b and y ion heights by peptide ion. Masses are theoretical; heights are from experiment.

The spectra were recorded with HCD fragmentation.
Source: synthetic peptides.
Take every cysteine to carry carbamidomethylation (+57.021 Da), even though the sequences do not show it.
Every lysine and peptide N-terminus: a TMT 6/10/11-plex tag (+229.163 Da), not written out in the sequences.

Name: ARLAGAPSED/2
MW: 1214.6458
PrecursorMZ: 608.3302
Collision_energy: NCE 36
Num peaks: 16
134.045 12 y1+
263.087 10 y2+
301.207 4 b1+
349.729 10 b5++
350.119 11 y3+
385.248 34 b6++
433.774 33 b7++
447.172 65 y4+
457.308 10 b2+
477.290 37 b8++
518.209 6 y5+
541.811 100 b9++
641.430 5 b4+
698.451 10 b5+
769.488 46 b6+
953.573 9 b8+

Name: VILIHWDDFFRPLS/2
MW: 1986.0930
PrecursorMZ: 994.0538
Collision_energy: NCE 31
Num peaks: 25
316.187 9 y3+
329.239 84 b1+
442.323 65 b2+
472.288 8 y4+
555.407 100 b3+
611.345 11 b8++
660.312 5 y10++
668.491 86 b4+
758.414 8 b10++
766.425 73 y6+
805.550 33 b5+
829.938 10 y13++
836.464 75 b11++
881.452 56 y7+
884.990 17 b12++
941.532 60 b13++
991.629 6 b6+
996.479 14 y8+
1106.656 24 b7+
1182.558 25 y9+
1221.683 23 b8+
1319.617 43 y10+
1432.701 15 y11+
1545.785 8 y12+
1658.869 6 y13+

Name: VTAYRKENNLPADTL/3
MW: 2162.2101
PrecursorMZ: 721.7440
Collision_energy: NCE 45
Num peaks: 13
132.102 41 y1+
233.150 45 y2+
329.239 100 b1+
410.748 7 b5++
430.286 49 b2+
501.323 89 b3+
516.266 15 y5+
653.898 11 b7++
664.387 26 b4+
672.372 7 y10++
710.919 16 b8++
767.941 42 b9++
820.488 20 b5+

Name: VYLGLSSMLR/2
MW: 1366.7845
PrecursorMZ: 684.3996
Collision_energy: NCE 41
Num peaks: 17
175.119 100 y1+
288.203 11 y2+
329.239 85 b1+
382.210 2 y7++
492.302 50 b2+
506.276 8 y4+
593.308 9 y5+
605.386 30 b3+
662.407 61 b4+
706.392 7 y6+
763.413 32 y7+
775.492 28 b5+
862.524 23 b6+
876.497 27 y8+
949.556 22 b7+
1039.560 56 y9+
1080.596 6 b8+

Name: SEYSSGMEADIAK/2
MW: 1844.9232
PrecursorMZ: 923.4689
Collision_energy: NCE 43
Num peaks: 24
317.202 53 b1+
376.276 70 y1+
446.245 100 b2+
447.313 53 y2+
560.397 44 y3+
609.308 38 b3+
675.424 10 y4+
696.340 22 b4+
746.461 11 y5+
765.371 5 y12++
783.372 15 b5+
840.394 32 b6+
875.504 5 y6+
971.434 15 b7+
1006.544 2 y7+
1063.566 3 y8+
1100.477 16 b8+
1150.598 3 y9+
1171.514 5 b9+
1237.630 3 y10+
1286.541 30 b10+
1399.625 3 b11+
1400.693 2 y11+
1470.662 2 b12+

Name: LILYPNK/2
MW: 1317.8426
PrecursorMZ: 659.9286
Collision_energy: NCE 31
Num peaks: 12
343.254 41 b1+
376.276 10 y1+
456.338 44 b2+
490.319 3 y2+
569.422 55 b3+
587.371 100 y3+
732.486 59 b4+
750.435 46 y4+
829.539 1 b5+
863.519 36 y5+
943.581 3 b6+
976.603 32 y6+